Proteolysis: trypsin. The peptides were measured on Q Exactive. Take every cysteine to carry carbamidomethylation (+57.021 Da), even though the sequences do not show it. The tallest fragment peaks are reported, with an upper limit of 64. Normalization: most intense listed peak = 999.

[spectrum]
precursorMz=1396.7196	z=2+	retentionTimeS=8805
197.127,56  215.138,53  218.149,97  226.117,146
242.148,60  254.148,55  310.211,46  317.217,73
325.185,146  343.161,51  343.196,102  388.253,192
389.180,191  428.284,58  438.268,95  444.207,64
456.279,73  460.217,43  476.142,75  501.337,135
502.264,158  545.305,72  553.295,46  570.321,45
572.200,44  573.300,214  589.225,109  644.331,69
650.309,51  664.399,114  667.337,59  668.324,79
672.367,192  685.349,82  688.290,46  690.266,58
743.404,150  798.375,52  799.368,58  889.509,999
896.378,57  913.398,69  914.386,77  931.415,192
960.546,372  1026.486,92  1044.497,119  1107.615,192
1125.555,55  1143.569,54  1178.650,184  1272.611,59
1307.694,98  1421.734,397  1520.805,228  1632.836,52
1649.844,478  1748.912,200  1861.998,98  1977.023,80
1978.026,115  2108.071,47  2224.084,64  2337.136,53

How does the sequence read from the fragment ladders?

In neutral form, the 2+ precursor at m/z 1396.7196 has a mass of 2791.425 Da.

y ladder from the C-terminus, baseline water + proton = 19.018:
y2 218.149: +199.131 = a gap, perhaps A + K
y3 317.217: +99.068 = V
y4 388.253: +71.036 = A
y5 501.337: +113.084 = L/I
y6 664.399: +163.062 = Y
y8 889.509: +225.110 = a gap, perhaps P + Q
y9 960.546: +71.037 = A
y10 1107.615: +147.069 = F
y11 1178.650: +71.035 = A
y12 1307.694: +129.044 = E
y13 1421.734: +114.040 = N
y14 1520.805: +99.071 = V
y15 1649.844: +129.039 = E
y16 1748.912: +99.068 = V
y17 1861.998: +113.086 = L/I
y18 1977.023: +115.025 = D
y19 2108.071: +131.048 = M
y21 2337.136: +229.065 = a gap, perhaps D + N
Between the last y ion and the whole peptide (MH+): 455.30 = an unread stretch

Here is the b series, read from the N-terminus and starting from a proton (1.007):
b ion 242.148: +241.141 = a gap, perhaps L/I + Q
b ion 343.196: +101.048 = T
b ion 456.279: +113.083 = L/I
b ion 570.321: +114.042 = N
b ion 685.349: +115.028 = D
b ion 931.415: +246.066 = a gap, perhaps D + M
b ion 1044.497: +113.082 = L/I
b ion 1143.569: +99.072 = V
b ion 1272.611: +129.042 = E

From these steps alone: <gap 241.141>TLNDMDLVEVNEAFA<gap 225.110>YLAV<gap 199.131>. Read L as L or I.

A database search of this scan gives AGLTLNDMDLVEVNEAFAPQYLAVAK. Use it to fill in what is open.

- AGL: calculated 241.143, observed 241.141
- PQ: calculated 225.111, observed 225.110
- AK: calculated 199.132, observed 199.131
Total: 2791.410 Da calculated, 2791.425 Da from the precursor.

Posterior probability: 90%
Identified fragments: 218.149 y2, 317.217 y3, 388.253 y4, 501.337 y5, 664.399 y6, 889.509 y8, 960.546 y9, 1107.615 y10, 1178.650 y11, 1307.694 y12, 1421.734 y13, 1520.805 y14, 1649.844 y15, 1748.912 y16, 1861.998 y17, 1977.023 y18, 2108.071 y19, 2337.136 y21, 242.148 b3, 343.196 b4, 456.279 b5, 570.321 b6, 685.349 b7, 931.415 b9, 1044.497 b10, 1143.569 b11, 1272.611 b12, 325.185 b4-H2O, 438.268 b5-H2O, 553.295 b6-NH3, 667.337 b7-H2O, 668.324 b7-NH3, 798.375 b8-H2O, 799.368 b8-NH3, 913.398 b9-H2O, 914.386 b9-NH3, 1026.486 b10-H2O, 1125.555 b11-H2O, 428.284 a5, 197.127 LT-H2O internal, 215.138 LT internal, 226.117 PQ internal, 343.161 LND internal, 389.180 PQY internal, 444.207 TLND internal, 460.217 APQY internal, 476.142 NDMD internal, 502.264 PQYL internal, 573.300 PQYLA internal, 672.367 PQYLAV internal, 1978.026 y18 iso1